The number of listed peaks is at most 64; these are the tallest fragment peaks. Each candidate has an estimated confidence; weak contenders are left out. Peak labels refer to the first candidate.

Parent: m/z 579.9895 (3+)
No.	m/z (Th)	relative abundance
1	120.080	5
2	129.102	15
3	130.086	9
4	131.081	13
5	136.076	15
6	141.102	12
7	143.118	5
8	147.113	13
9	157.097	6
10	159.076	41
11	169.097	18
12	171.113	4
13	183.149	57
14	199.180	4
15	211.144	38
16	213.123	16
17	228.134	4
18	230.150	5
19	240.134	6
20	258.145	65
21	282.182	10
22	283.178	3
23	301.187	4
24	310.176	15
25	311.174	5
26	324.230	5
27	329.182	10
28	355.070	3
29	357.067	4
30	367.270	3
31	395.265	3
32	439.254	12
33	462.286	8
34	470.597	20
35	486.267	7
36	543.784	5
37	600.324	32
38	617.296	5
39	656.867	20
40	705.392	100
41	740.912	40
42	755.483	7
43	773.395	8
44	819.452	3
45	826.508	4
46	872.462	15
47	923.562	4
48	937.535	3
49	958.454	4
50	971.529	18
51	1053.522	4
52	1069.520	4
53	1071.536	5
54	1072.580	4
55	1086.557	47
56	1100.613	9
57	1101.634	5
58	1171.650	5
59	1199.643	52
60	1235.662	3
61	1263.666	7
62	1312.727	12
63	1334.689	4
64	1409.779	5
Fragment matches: y1-18 129.102 | y1-17 130.086 | a2 131.081 | Y immonium 136.076 | int. AP-28 141.102 | int. VA-28 143.118 | y1 147.113 | int. GV 157.097 | b2 159.076 | int. AP 169.097 | int. VA 171.113 | int. PI-28 183.149 | int. PI 211.144 | int. GVA 228.134 | a3 230.150 | b3-18 240.134 | b3 258.145 | int. API 282.182 | a4 301.187 | y2 310.176 | b4-18 311.174 | int. PII 324.230 | b4 329.182 | int. APII 395.265 | int. PIID 439.254 | y8^2 486.267 | y9^2 543.784 | y10^2 600.324 | y5 617.296 | y11^2 656.867 | y12^2 705.392 | y13^2 740.912 | y6 773.395 | y7 872.462 | y8 971.529 | y9 1086.557 | y10 1199.643 | y11 1312.727 | y12 1409.779
Suggested sequence: TGVAPIIDVVRSGYYK
Confidence: confident, 99%
Not ruled out: none
PTMs: none
Chemical formula: C80H128N20O23
Precursor mass error: +0.3 ppm
Explained intensity: 84%
Protein match: Large ribosomal subunit protein uL15 (Rpl27a, P14115)
Organism: Mus musculus
Stretches of unproven order: T1-G2, S12-Y14

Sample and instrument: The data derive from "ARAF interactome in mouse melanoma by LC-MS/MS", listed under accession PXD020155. The sample material stems from Mus musculus. Sample conditions: strain: NRAS-mutated mouse melanoma cells; material: cultured melanoma cells; medium: HAM F-12 with 10% fetal bovine serum; extract: anti-ARAF immunoprecipitation, on-bead tryptic digest. The proteins had been digested by trypsin. MS2 spectra: HCD, acquired on Q Exactive HF-X.